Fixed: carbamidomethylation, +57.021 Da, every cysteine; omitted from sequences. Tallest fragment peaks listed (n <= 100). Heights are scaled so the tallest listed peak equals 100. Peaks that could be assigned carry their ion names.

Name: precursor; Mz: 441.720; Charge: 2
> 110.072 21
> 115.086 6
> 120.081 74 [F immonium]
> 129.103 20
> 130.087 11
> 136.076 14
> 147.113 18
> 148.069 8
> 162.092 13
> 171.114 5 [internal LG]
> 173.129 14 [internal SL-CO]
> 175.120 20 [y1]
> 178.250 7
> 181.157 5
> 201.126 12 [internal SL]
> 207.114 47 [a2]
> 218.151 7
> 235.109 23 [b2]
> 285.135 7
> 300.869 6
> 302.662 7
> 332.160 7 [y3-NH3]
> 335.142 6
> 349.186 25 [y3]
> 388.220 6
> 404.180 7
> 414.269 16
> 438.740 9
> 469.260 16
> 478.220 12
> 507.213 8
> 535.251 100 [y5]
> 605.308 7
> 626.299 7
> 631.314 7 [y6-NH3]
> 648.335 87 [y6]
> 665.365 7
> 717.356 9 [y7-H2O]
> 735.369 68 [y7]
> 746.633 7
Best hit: FSLGESSR
Posterior probability: 0.99
Cleavages seen: 5 of 7
Species: Caenorhabditis elegans

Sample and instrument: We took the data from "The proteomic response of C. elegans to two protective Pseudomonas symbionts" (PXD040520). Sample source (organism): Caenorhabditis elegans. Sample conditions: material: whole body; genotype: wild type; treatment: Pseudomonas lurida MYb11; time: 12 h post L4 (young adult); medium: peptone-free medium plates. Proteins were proteolysed with trypsin. The instrument in this experiment was Orbitrap Fusion Lumos; ions were fragmented by HCD.